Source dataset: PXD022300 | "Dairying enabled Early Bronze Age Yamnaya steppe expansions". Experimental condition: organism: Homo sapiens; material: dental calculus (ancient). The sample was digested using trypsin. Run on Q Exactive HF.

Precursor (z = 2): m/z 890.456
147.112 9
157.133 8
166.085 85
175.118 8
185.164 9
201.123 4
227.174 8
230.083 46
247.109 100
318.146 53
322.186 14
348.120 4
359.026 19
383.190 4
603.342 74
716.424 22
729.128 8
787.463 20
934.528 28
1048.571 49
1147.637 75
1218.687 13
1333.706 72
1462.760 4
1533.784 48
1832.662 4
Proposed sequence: VM[Oxidation]AEDAVNFALGQSLAK (confidence 99%)
Molecular formula: C77H126N20O26S | Monoisotopic mass: 1778.8873 Da | Intensity explained: 73% | Backbone bonds with an ion: 11 of 16 | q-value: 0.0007 | Neutral mass: 1778.897 Da | Order not shown by the fragments: V1-M2, G12-A16
Peak identities:
147.112 9 y1
157.133 8 none
166.085 85 none
175.118 8 none
185.164 9 none
201.123 4 y2-NH3
227.174 8 none
230.083 46 none
247.109 100 b2
318.146 53 b3
322.186 14 none
348.120 4 int M[Oxidation]AE
359.026 19 none
383.190 4 b4-CH4SO
603.342 74 y6
716.424 22 y7
729.128 8 none
787.463 20 y8
934.528 28 y9
1048.571 49 y10
1147.637 75 y11
1218.687 13 y12
1333.706 72 y13
1462.760 4 y14
1533.784 48 y15
1832.662 4 none